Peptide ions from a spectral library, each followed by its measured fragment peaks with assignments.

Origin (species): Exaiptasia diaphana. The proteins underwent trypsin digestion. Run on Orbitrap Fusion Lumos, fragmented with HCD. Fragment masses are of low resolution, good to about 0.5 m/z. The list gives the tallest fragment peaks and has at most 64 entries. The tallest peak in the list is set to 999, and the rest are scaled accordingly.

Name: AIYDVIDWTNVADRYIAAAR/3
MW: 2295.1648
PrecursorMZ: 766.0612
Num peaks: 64
120.14 241
129.11 95
130.12 71
136.09 136 Imm-Y
157.13 215 a2 or y1-H2O
158.02 81
159.11 149 Imm-W
175.16 191 y1
185.16 138 b2
186.13 93
201.08 102
212.18 137
244.16 77
274.20 73
277.15 87
279.13 81
301.16 77
349.17 68
354.25 89
371.24 999 y4-NH3
378.21 78
391.25 79
411.08 90 y7^2
463.23 80 b4
486.28 241
491.26 74
560.29 68
561.31 68
578.25 68
587.39 558 b10-H2O^2
588.35 79
660.73 80 y12^2
661.52 67
664.46 79 y6
700.46 383
701.40 78
719.40 78
736.62 70
746.37 102
747.40 107
754.07 365 y13^2
755.05 117
760.50 77
811.80 590 y14^2
815.50 484
868.19 572 y15^2
869.14 225
908.50 73 y16-H2O^2
917.66 269 y16^2
918.48 109
926.54 151
944.50 686
970.61 83
975.30 313 y17^2
976.14 114
1047.79 74
1055.50 90
1056.79 620 y18^2
1057.63 242
1073.58 402
1083.60 68
1144.61 170
1225.57 72
1258.61 103
Match confidence: 0.99